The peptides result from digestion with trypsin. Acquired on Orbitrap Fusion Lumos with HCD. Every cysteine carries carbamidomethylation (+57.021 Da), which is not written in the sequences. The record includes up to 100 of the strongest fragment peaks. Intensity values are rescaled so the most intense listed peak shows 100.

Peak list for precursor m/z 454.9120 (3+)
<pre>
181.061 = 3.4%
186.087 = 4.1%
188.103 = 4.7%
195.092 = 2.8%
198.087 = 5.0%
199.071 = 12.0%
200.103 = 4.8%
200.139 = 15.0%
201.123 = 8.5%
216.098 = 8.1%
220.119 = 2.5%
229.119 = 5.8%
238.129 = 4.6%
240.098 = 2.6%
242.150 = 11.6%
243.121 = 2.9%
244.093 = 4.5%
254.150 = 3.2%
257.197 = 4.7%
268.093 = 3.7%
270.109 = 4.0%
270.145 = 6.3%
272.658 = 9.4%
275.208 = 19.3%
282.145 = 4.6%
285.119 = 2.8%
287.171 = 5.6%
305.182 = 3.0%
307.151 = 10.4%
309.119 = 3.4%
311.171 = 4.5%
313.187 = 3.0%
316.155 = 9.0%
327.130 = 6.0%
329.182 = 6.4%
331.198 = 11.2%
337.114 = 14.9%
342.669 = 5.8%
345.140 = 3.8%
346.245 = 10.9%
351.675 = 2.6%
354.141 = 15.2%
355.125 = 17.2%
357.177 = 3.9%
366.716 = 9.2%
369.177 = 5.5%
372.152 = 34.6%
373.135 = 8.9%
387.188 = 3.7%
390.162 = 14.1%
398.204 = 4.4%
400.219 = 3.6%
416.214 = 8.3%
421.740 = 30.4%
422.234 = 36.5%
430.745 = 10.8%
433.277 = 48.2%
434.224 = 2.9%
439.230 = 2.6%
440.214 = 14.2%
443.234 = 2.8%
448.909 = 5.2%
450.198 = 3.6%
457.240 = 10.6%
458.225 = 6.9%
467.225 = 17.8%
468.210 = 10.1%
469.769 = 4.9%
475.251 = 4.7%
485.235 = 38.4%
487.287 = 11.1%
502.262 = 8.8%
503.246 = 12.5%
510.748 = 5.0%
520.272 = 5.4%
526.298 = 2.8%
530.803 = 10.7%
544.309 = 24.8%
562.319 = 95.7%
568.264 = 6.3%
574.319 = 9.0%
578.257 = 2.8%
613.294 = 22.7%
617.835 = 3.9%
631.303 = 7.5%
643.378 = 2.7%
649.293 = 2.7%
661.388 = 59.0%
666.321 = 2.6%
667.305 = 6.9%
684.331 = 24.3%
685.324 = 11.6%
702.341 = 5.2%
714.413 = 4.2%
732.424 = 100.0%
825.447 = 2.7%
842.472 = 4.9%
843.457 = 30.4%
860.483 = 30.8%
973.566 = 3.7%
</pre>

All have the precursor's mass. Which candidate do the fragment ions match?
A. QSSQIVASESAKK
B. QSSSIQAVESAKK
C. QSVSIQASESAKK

B fits best. Per candidate, the matched b and y ions number 8 for A, 20 for B and 7 for C.

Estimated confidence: secure
Peaks accounted for: 188.103 -> a2, 198.087 -> b2-H2O, 199.071 -> b2-NH3, 200.103 -> int QA, 200.139 -> int AK, 201.123 -> int SI, 216.098 -> b2, 229.119 -> int VE, 242.150 -> int IQ, 257.197 -> y2-H2O, 272.658 -> y5-H2O++, 275.208 -> y2, 285.119 -> b3-H2O, 287.171 -> int SAK, 311.171 -> int SIQ-H2O, 313.187 -> int IQA, 329.182 -> int SIQ, 331.198 -> y6++, 346.245 -> y3, 366.716 -> y7++, 372.152 -> b4-H2O, 373.135 -> b4-NH3, 387.188 -> int AVES, 390.162 -> b4, 400.219 -> int SIQA, 416.214 -> int SSIQ, 421.740 -> y8-H2O++, 422.234 -> y8-NH3++, 430.745 -> y8++, 433.277 -> y4, 448.909 -> precursor-H2O+++, 475.251 -> a5, 485.235 -> b5-H2O, 487.287 -> y9++, 503.246 -> b5, 530.803 -> y10++, 544.309 -> y5-H2O, 562.319 -> y5, 574.319 -> y11++, 613.294 -> b6-H2O, 617.835 -> y12++, 631.303 -> b6, 643.378 -> y6-H2O, 661.388 -> y6, 684.331 -> b7-H2O, 702.341 -> b7, 714.413 -> y7-H2O, 732.424 -> y7, 842.472 -> y8-H2O, 843.457 -> y8-NH3, 860.483 -> y8, 973.566 -> y9